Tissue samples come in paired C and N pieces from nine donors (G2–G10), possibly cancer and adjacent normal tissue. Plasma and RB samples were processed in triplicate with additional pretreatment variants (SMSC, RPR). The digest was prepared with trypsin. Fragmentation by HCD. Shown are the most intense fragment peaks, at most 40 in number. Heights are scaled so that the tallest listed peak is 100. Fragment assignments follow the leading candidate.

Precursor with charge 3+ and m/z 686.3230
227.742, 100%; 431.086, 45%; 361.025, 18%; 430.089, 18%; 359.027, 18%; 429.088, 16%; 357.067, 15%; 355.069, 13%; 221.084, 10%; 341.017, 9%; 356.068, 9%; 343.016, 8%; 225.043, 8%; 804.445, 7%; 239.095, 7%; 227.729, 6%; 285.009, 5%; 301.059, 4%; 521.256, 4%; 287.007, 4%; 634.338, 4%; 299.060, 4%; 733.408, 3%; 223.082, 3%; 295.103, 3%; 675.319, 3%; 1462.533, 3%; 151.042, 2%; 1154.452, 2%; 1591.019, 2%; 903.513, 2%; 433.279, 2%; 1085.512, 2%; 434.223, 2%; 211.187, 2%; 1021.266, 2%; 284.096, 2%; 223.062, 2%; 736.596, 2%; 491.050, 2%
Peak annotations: 434.223 (y4), 521.256 (y5), 634.338 (y6), 733.408 (y7), 804.445 (y8), 903.513 (y9), 1154.452 (b10)
Candidates, best first:
1. EEC[+57.0215]LMFESGAVAVLSSAEK: highly likely, 90%
PTMs: carbamidomethylation on C3
Monoisotopic mass: 2055.9493 Da
Cleavages seen: 6 of 18
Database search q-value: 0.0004